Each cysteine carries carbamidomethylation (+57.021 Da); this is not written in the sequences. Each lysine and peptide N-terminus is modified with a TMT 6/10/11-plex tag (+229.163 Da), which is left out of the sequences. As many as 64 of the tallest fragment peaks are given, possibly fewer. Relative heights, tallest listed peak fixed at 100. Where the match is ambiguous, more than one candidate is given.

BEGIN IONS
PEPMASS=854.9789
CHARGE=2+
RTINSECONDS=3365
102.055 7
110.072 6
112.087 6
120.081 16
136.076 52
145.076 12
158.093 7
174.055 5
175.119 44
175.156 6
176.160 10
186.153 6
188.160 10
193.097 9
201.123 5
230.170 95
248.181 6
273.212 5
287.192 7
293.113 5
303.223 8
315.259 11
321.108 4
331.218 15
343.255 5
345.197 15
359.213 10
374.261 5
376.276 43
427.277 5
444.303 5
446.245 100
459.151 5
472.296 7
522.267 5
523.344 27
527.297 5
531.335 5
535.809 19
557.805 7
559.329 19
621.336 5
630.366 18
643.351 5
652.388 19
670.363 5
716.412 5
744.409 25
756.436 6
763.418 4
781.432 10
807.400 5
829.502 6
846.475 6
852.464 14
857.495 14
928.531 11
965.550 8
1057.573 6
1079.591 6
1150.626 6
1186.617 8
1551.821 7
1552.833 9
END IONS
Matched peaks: 102.06 imm(E) | 120.08 imm(F) | 230.17 tag ion | 303.22 a1 | 331.22 b1 | 376.28 y1 | 446.25 b2 | 523.34 y2 | 531.34 a3 | 559.33 b3 | 630.37 b4 | 652.39 y3 | 716.41 a5 | 744.41 b5 | 763.42 y4-H2O | 781.43 y4 | 829.50 a6 | 846.48 prec-NH3++ | 852.46 y5 | 857.50 b6 | 928.53 b7 | 965.55 y6 | 1057.57 b8 | 1079.59 y7 | 1150.63 y8 | 1186.62 b9
Rank 1: TDIANLAEEFK, 0.99
Molecular formula: C71[13C]8H127N15[15N]2O24 | Error: -1.0 ppm | Share of listed intensity explained: 59% | Bonds covered: 10 of 10 | Protein: Aconitate hydratase, mitochondrial (Aco2, Q99KI0) | Stretches of unproven order: none

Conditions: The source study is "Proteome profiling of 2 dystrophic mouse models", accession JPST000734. Organism of origin: Mus musculus. The sample: strain: C57BL/6 background; material: tibialis anterior muscle; health: mixed: healthy and Duchenne muscular dystrophy models; time: 16 weeks of age; multiplexed genotypes: wild type, mdx, mdx52 (3 mice each); fraction: IEF fraction 21. Digestion protease: trypsin. Data were collected with HCD fragmentation on Q Exactive.